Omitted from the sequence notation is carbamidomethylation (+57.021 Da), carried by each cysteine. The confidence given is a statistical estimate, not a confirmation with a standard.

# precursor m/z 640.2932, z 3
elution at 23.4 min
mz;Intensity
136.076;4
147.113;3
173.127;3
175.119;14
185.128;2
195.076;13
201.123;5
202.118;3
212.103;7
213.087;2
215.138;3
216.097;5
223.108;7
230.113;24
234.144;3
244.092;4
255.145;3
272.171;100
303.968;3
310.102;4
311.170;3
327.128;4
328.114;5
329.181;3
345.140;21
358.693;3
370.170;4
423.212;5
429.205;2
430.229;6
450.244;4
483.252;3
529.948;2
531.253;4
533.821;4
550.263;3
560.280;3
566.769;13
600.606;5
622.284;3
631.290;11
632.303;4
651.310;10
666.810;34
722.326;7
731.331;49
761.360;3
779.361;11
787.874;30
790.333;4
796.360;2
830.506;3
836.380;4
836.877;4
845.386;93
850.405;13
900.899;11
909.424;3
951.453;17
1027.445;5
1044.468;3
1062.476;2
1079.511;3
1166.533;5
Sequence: TQDIEAEASEERQQER
Confidence: 99%
Other possibilities: none
Modified residues: none
Elemental formula: C75H123N25O34
Calculated mass: 1917.8664 Da
Bond coverage: 11 of 15
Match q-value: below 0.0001
Protein: Isoform 2 of Sarcalumenin (Srl, Q7TQ48-1)
Location: 434-449
Observed mass: 1917.858 Da
Order not shown by the fragments: T1-Q2, S9-E10, Q13-E15
Peak labels: 175.12 -> y1, 202.12 -> a2, 212.10 -> b2-H2O, 213.09 -> b2-NH3, 216.10 -> internal-QD-CO, 230.11 -> b2, 244.09 -> internal-QD, 327.13 -> b3-H2O, 328.11 -> b3-NH3, 345.14 -> b3, 358.69 -> y5 2+, 423.21 -> y6 2+, 531.25 -> y8 2+, 560.28 -> y4, 566.77 -> y9 2+, 622.28 -> y10-H2O 2+, 631.29 -> y10 2+, 666.81 -> y11 2+, 722.33 -> y12-H2O 2+, 731.33 -> y12 2+, 779.36 -> y13-NH3 2+, 787.87 -> y13 2+, 836.38 -> y14-H2O 2+, 836.88 -> y14-NH3 2+, 845.39 -> y14 2+, 900.90 -> y15-NH3 2+, 1044.47 -> y8-NH3

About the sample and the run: Sampled organism(s): Mus musculus. The digest was prepared with trypsin. Instrument and fragmentation method: Q Exactive HF, HCD.